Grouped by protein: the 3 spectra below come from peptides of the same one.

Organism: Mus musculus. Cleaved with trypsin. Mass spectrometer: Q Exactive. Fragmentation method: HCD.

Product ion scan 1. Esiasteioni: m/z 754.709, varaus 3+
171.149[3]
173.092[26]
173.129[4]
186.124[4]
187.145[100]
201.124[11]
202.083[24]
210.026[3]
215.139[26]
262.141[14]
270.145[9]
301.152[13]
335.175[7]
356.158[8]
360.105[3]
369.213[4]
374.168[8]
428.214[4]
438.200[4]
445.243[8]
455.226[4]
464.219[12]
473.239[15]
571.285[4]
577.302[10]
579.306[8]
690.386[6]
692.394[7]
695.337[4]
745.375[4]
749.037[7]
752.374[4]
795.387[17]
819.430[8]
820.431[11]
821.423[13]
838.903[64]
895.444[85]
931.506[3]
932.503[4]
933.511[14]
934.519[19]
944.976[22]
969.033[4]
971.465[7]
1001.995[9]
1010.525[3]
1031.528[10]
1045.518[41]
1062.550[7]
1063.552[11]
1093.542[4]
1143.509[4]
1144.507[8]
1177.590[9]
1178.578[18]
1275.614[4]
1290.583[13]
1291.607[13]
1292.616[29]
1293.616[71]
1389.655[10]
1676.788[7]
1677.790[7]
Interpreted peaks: 173.092 is b2, 262.141 is y2, 301.152 is int(SNV), 356.158 is b4-H2O, 374.168 is b4, 445.243 is a5, 455.226 is b5-H2O, 473.239 is b5, 695.337 is y11^2, 749.037 is p-NH3^3, 795.387 is y13^2, 838.903 is y14^2, 895.444 is y15^2, 944.976 is y16^2, 971.465 is y7, 1001.995 is y17^2, 1045.518 is y18^2, 1143.509 is y9, 1290.583 is y10, 1389.655 is y11, 1676.788 is y14, 1677.790 is y14 iso1
Top candidate: TASNVISSIVFGDRFNYEDK 99%

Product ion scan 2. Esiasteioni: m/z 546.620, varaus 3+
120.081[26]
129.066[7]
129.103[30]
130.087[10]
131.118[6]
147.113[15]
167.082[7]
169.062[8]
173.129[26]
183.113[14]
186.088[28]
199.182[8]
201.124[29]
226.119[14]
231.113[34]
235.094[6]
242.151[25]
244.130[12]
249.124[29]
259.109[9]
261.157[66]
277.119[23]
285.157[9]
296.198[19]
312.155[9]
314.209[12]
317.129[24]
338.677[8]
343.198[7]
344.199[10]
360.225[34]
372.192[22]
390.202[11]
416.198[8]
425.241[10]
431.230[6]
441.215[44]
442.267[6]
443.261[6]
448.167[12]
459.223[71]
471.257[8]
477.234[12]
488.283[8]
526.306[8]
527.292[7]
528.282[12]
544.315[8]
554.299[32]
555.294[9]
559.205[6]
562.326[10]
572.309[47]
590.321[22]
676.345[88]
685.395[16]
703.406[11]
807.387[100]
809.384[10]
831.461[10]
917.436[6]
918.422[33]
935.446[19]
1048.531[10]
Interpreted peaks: 120.081 is imm F, 129.103 is y1-H2O, 130.087 is y1-NH3, 147.113 is y1, 173.129 is int(LS-CO), 183.113 is int(LS-H2O), 186.088 is int(GQ), 201.124 is int(LS), 242.151 is int(LQ), 244.130 is y2-NH3, 249.124 is a2, 259.109 is b2-H2O, 261.157 is y2, 277.119 is b2, 285.157 is int(GQV), 296.198 is int(LSL-H2O), 314.209 is int(LSL), 317.129 is int(MGQ), 338.677 is y6^2, 343.198 is y3-NH3, 360.225 is y3, 372.192 is b3-H2O, 390.202 is b3, 416.198 is int(MGQV), 442.267 is int(SLLQ), 448.167 is int(QMMG), 459.223 is b4-H2O, 471.257 is y4-NH3, 477.234 is b4, 488.283 is y4, 528.282 is y5-NH3, 562.326 is a5, 572.309 is b5-H2O, 590.321 is b5, 676.345 is y6, 685.395 is b6-H2O, 703.406 is b6, 807.387 is y7, 831.461 is b7, 918.422 is y8-NH3, 935.446 is y8, 1048.531 is y9
Top candidate: EFLSLLQMMGQVNK 99%

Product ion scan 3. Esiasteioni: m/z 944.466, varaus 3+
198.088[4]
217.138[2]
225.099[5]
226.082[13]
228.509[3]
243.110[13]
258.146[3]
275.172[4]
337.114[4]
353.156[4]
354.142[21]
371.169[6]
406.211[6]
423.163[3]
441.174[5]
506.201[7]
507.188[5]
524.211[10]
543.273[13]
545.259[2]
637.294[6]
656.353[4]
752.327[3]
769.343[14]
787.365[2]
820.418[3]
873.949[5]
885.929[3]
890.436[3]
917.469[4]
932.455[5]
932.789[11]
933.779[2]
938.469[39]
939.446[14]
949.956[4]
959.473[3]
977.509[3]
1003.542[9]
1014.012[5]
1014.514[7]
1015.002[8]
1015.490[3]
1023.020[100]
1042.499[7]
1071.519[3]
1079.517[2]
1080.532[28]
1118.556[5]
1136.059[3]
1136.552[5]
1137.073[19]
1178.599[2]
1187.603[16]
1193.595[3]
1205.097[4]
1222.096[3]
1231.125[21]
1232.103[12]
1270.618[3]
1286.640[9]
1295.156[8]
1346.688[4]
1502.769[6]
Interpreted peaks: 225.099 is b2-H2O, 226.082 is b2-NH3, 243.110 is b2, 258.146 is y2-NH3, 275.172 is y2, 353.156 is b3-H2O, 354.142 is b3-NH3, 371.169 is b3, 406.211 is y3, 441.174 is b4-NH3, 543.273 is y4, 656.353 is y5, 769.343 is b7-H2O, 787.365 is b7, 873.949 is y14^2, 917.469 is y15^2, 938.469 is p-H2O^3, 1003.542 is y8, 1014.012 is y17-H2O^2, 1014.514 is y17-NH3^2, 1023.020 is y17^2, 1071.519 is y18-H2O^2, 1079.517 is b19-H2O^2, 1080.532 is y18^2, 1118.556 is y9, 1136.059 is b20-H2O^2, 1136.552 is b20-NH3^2, 1137.073 is y19^2, 1178.599 is y20-H2O^2, 1187.603 is y20^2, 1205.097 is b21-NH3^2, 1222.096 is y21-H2O^2, 1231.125 is y21^2, 1270.618 is b22-NH3^2, 1286.640 is y22-NH3^2, 1295.156 is y22^2
Top candidate: QNQSTLDPNSPRDFIDSFLIHMQK 99%

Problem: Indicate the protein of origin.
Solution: Cytochrome P450 2A12 (Cyp2a12, P56593).

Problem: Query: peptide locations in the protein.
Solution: TASNVISSIVFGDRFNYEDK (176-195), EFLSLLQMMGQVNK (196-209), QNQSTLDPNSPRDFIDSFLIHMQK (253-276).

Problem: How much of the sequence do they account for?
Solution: 12% of the sequence (58 out of 492 residues).